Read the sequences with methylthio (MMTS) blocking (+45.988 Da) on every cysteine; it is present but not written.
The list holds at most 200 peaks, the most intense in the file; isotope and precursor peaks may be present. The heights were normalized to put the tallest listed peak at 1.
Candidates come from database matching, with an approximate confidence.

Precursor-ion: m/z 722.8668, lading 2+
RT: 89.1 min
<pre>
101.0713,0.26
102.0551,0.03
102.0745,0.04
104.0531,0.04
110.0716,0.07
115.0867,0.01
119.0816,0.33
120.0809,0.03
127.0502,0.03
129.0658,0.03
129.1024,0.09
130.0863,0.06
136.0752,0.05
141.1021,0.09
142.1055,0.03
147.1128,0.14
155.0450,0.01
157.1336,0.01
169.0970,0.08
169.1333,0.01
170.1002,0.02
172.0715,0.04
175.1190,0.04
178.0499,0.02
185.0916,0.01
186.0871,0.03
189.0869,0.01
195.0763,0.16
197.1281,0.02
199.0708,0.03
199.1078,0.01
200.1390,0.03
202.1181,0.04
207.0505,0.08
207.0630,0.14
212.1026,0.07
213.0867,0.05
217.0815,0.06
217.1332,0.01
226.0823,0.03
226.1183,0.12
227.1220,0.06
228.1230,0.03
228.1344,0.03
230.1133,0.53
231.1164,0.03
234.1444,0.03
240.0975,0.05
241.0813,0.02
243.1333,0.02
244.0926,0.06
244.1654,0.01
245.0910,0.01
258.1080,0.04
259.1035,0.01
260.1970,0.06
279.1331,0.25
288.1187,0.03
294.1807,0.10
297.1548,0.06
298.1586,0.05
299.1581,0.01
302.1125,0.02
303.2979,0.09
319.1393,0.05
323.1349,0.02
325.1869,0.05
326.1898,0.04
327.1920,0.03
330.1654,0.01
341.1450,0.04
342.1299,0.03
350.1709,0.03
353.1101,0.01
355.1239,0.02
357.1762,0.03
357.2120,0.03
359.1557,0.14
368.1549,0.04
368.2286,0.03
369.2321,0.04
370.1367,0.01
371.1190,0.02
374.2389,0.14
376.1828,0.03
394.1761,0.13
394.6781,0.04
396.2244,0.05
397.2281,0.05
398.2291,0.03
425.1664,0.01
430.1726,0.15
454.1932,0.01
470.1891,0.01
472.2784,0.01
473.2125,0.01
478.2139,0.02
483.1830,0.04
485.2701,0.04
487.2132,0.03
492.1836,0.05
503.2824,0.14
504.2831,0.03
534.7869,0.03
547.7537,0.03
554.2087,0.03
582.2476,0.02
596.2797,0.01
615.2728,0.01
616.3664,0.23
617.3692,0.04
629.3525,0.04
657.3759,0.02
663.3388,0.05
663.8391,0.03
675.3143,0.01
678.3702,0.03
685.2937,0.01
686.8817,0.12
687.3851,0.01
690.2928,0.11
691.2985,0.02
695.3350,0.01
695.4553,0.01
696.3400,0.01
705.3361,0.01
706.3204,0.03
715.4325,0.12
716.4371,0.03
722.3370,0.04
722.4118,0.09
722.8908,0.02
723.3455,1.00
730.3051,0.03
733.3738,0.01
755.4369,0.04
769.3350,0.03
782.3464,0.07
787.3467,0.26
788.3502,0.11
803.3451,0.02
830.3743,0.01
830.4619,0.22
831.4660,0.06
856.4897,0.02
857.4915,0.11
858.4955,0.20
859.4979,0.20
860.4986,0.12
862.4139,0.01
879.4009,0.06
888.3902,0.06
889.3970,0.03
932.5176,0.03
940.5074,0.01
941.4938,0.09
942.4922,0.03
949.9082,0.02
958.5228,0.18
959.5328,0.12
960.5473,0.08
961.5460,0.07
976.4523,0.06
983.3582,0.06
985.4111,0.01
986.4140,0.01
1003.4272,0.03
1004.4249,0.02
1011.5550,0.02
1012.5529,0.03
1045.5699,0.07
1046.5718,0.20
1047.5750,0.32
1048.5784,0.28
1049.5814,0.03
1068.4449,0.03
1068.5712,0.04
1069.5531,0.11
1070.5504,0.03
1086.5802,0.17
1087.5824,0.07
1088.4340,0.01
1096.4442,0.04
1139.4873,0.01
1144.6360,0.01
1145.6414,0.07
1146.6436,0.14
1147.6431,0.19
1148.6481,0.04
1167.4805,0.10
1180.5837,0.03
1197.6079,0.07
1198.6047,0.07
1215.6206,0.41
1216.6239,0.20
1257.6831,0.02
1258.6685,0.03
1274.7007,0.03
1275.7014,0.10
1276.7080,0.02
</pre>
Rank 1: TQEQQDVLENLK, 99%
Formula: C60H101N17O24; Theoretical neutral mass: 1443.7205 Da; Precursor error: -1.0 ppm; Source protein: Huntingtin-interacting protein 1 (Hip1, Q8VD75); Position in protein: 520-531; Measured neutral mass: 1443.719 Da; Order taken from the database: T1-Q2
Identified fragments: 230.1133 (b2); 1215.6206 (y10); 101.0713 (imm Q); 616.3664 (y5); 830.4619 (y7); 1216.6239 (y10 13C); 958.5228 (y8); 1086.5802 (y9); 359.1557 (b3); 503.2824 (y4); 374.2389 (y3); 147.1128 (y1); 715.4325 (y6); 959.5328 (y8 13C); 1069.5531 (y9-NH3); 129.1024 (y1-H2O); 941.4938 (y8-NH3); 1197.6079 (y10-H2O); 212.1026 (b2-H2O); 1198.6047 (y10-H2O 13C); 1087.5824 (y9 13C); 130.0863 (y1-NH3); 831.4660 (y7 13C); 260.1970 (y2); 213.0867 (b2-NH3); 663.3388 (y11-H2O(2+)); 341.1450 (b3-H2O); 485.2701 (y4-H2O); 102.0745 (imm Q 13C); 202.1181 (a2); 617.3692 (y5 13C); 1068.5712 (y9-H2O); 1070.5504 (y9-NH3 13C); 357.1762 (internal-LEN); 942.4922 (y8-NH3 13C); 231.1164 (b2 13C); 487.2132 (b4); 357.2120 (y3-NH3); 102.0551 (imm E); 534.7869 (y9-H2O(2+)); 342.1299 (b3-NH3); 716.4371 (y6 13C); 663.8391 (y11-H2O(2+) 13C); 504.2831 (y4 13C); 730.3051 (b6); 470.1891 (b4-NH3); 615.2728 (b5); 940.5074 (y8-H2O)

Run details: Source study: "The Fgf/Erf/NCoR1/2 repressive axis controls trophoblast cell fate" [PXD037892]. This sample is of Mus musculus origin. Conditions of this sample: strain: TSGFP trophoblast stem cell line; material: trophoblast stem cells; genotype: Tbl1x-3xFlag overexpression; treatment: PD0325901; dose: 3 µM; extract: anti-FLAG co-immunoprecipitation of nuclear extract, on-bead digest; method: Q Exactive HF. Peptides were produced with trypsin as the protease. Acquired with HCD fragmentation.